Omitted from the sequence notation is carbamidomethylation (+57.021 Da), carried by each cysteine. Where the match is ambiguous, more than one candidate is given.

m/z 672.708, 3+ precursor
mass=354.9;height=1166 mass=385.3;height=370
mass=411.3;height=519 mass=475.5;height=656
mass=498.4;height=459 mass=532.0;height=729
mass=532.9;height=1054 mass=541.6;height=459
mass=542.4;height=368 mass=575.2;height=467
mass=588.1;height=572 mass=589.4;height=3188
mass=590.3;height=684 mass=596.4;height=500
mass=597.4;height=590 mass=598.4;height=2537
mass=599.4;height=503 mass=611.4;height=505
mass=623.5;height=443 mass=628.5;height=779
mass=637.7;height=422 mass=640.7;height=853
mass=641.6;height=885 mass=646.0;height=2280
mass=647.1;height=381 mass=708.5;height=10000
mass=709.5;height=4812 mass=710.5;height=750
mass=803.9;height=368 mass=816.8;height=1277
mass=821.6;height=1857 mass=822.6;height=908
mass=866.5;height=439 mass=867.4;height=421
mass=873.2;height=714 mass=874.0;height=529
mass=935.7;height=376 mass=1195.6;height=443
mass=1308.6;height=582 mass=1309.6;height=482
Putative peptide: DPHASMVGWTILPIILPR
Match confidence: fairly high, 90%
Mods: none; Elemental formula: C94H150N24O23S; Matched intensity: 72%; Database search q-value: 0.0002; Species: Trypanosoma cruzi; Measured neutral mass: 2015.102 Da; Stretches of unproven order: D1-I11, P13-I14, P17-R18
Annotation: 354.9 y6++, 385.3 y3+, 411.3 y7++, 498.4 y4+, 532.9 b10-H2O++, 589.4 b11-H2O++, 598.4 b11++, 646.0 b12-H2O++, 708.5 y6+, 709.5 y6+ isotope, 816.8 b15++, 821.6 y7+, 822.6 y7+ isotope, 873.2 b16++, 1195.6 b11+, 1308.6 b12+, 1309.6 b12+ isotope

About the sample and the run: The sample comes from Trypanosoma cruzi Dm28c. The sample: strain: Dm28c; genotype: wild type. The proteins were cleaved with trypsin. Mass spectrometer: LTQ Orbitrap XL ETD. Fragment m/z values are accurate only to about 0.5.